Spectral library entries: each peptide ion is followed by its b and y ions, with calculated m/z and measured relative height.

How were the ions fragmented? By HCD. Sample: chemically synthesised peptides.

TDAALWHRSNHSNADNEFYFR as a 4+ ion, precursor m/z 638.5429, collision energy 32
175.119 [23] y1;
217.082 [67] b2;
243.129 [4] y3²⁺;
288.119 [27] b3;
316.663 [4] y4²⁺;
322.187 [30] y2;
359.156 [12] b4;
472.240 [4] b5;
485.251 [96] y3;
497.568 [3] b13³⁺;
559.589 [7] b15³⁺;
586.264 [6] y14³⁺;
597.603 [4] b16³⁺;
632.319 [100] y4;
645.310 [7] b11²⁺;
688.826 [4] b12²⁺;
693.977 [10] y16³⁺;
700.305 [4] y11²⁺;
731.672 [11] y17³⁺;
743.995 [5] b19³⁺;
745.848 [11] b13²⁺;
755.351 [11] y18³⁺;
761.362 [28] y5;
779.030 [31] y19³⁺;
781.366 [9] b14²⁺;
795.378 [3] b7;
817.372 [18] y20³⁺;
838.880 [34] b15²⁺;
875.405 [27] y6;
878.893 [9] y14²⁺;
895.901 [34] b16²⁺;
947.422 [14] y15²⁺;
960.423 [22] b17²⁺;
990.432 [14] y7;
1040.462 [12] y16²⁺;
1061.469 [8] y8;
1175.512 [10] y9;
1262.544 [12] y10

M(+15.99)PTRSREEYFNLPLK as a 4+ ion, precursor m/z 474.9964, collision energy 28
147.113 [31] y1;
179.128 [13] y3²⁺;
235.670 [3] y4²⁺;
260.197 [21] y2;
335.159 [3] b8³⁺;
357.250 [100] y3;
389.513 [3] b9³⁺;
437.714 [1] b7²⁺;
438.536 [1] b10³⁺;
470.334 [15] y4;
476.551 [11] b11³⁺;
502.244 [28] b4;
551.630 [2] y13³⁺;
583.767 [61] b9²⁺;
583.981 [29] y14³⁺;
584.377 [4] y5;
657.301 [41] b10²⁺;
714.322 [87] b11²⁺;
731.445 [2] y6;
770.864 [6] b12²⁺

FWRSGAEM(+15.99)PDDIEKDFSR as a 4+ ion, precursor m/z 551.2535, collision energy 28
326.674 [3] y5²⁺;
334.155 [2] b2;
353.177 [1] b6²⁺;
407.863 [13] y10³⁺;
409.219 [6] y3;
417.698 [10] b7²⁺;
447.738 [6] y7²⁺;
456.875 [3] y11³⁺;
490.256 [2] b3;
491.216 [10] b8²⁺;
499.889 [2] y12³⁺;
505.251 [10] y8²⁺;
524.246 [10] y4;
562.765 [7] y9²⁺;
611.291 [100] y10²⁺;
623.620 [14] y16³⁺;
634.310 [3] b5;
652.341 [7] y5;
684.809 [12] y11²⁺;
685.646 [23] y17³⁺;
705.347 [11] b6;
749.330 [2] y12²⁺;
781.384 [8] y6;
813.359 [1] y14²⁺;
834.389 [20] b7;
894.468 [2] y7;
981.425 [4] b8;
1009.495 [3] y8;
1124.522 [2] y9;
1221.575 [2] y10